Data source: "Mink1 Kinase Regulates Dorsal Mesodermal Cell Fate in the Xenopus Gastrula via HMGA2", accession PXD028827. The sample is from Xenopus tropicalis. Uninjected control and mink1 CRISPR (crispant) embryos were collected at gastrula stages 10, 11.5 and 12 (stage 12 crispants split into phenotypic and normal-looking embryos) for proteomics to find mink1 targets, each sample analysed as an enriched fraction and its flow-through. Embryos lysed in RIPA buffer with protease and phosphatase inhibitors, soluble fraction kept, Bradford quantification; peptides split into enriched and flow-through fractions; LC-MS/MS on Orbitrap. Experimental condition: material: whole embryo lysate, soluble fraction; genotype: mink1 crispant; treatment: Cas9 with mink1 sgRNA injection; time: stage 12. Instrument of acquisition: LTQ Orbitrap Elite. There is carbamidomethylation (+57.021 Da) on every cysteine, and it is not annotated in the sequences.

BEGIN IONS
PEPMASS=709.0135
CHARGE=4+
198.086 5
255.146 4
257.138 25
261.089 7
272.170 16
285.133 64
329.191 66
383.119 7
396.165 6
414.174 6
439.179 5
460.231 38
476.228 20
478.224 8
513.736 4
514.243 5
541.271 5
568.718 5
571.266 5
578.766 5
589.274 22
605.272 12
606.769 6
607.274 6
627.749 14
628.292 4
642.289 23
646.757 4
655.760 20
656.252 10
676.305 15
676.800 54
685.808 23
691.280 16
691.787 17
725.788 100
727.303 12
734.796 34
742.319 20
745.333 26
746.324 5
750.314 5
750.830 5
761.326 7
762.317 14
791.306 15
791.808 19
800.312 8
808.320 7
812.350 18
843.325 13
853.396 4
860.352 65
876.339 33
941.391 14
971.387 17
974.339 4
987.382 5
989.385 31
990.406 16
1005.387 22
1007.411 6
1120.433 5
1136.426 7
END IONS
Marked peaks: 272.170: y_2, 329.191: y_3, 460.231: y_4, 589.274: y_5, 676.305: y_6, 285.133: b_2, 414.174: b_3, 655.760: b_12++, 691.280: b_13++, 734.796: b_14++, 800.312: b_15++, 255.146: y_2-NH3, 571.266: y_5-H2O, 745.333: y_7-H3PO4, 860.352: y_8-H3PO4, 1136.426: y_10-H3PO4, 568.718: y_10-H3PO4++, 396.165: b_3-H2O, 478.224: b_9-H3PO4++, 513.736: b_10-H3PO4++, 606.769: b_12-H3PO4++, 646.757: b_12-H2O++, 642.289: b_13-H3PO4++, 685.808: b_14-H3PO4++, 725.788: b_14-H2O++, 791.306: b_15-H2O++, 257.138: a_2, 261.089: internal EM, 514.243: b_10-H3PO4++ isotope, 607.274: b_12-H3PO4++ isotope, 656.252: b_12++ isotope, 691.787: b_13++ isotope, 746.324: y_7-H3PO4 isotope, 791.808: b_15-H2O++ isotope
Rank 1: HFESTGRAS[Phospho]AEGASMM[Oxidation]EDS[Phospho]SEMGPR
ID confidence: medium, 80%
Not ruled out: HFESTGRAS[Phospho]AEGASM[Oxidation]MEDS[Phospho]SEMGPR - very low, 15%
The peaks do not settle the modification site.
Observed mass: 2832.025 Da